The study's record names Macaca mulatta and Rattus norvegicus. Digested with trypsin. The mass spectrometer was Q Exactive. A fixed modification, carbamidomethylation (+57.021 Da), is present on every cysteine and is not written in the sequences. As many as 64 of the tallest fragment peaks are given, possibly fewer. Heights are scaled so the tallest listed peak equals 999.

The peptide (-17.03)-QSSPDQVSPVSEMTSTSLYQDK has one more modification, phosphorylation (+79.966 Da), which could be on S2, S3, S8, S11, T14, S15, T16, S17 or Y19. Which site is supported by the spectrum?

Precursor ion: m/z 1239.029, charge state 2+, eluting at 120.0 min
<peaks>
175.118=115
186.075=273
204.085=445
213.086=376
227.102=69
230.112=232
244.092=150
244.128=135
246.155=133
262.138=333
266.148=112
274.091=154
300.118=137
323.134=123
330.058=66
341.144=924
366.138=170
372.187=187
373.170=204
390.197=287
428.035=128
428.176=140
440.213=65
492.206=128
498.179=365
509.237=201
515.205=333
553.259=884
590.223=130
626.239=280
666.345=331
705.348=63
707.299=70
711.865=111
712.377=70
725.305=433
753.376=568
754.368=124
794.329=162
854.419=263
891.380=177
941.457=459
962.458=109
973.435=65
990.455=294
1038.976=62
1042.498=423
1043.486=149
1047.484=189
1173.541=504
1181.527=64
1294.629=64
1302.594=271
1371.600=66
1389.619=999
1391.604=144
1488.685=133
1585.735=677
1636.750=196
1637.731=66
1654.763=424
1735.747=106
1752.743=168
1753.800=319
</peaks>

The modification is assigned to S8: (-17.03)-QSSPDQVS(+79.97)PVSEMTSTSLYQDK. S8, not S11, is consistent with y12 at 1389.619, y13 at 1488.685 and y14 at 1585.735. Judged by b5 at 498.179, b6 at 626.239 and b7 at 725.305, the fit is to S8 and not to S3. A modification at S8 accounts for b5 at 498.179, b6 at 626.239 and b7 at 725.305, whereas one at S2 does not.

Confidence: confident
Annotated peaks:
* 262.138 = y2
* 390.197 = y3
* 553.259 = y4
* 666.345 = y5
* 753.376 = y6
* 854.419 = y7
* 941.457 = y8
* 1042.498 = y9
* 1173.541 = y10
* 1302.594 = y11
* 1389.619 = y12
* 1488.685 = y13
* 1585.735 = y14
* 1752.743 = y15
* 498.179 = b5
* 626.239 = b6
* 725.305 = b7
* 244.128 = y2-H2O
* 372.187 = y3-H2O
* 373.170 = y3-NH3
* 1371.600 = y12-H2O
* 1654.763 = y15-H3PO4
* 1753.800 = y16-H3PO4
* 1047.484 = y19-H3PO4(2+)
* 707.299 = b7-H2O
* 794.329 = b8-H3PO4
* 891.380 = b9-H3PO4
* 213.086 = int. PD
* 244.092 = int. DQ
* 300.118 = int. SPD
* 341.144 = int. PDQ
* 428.176 = int. SPDQ
* 440.213 = int. PDQV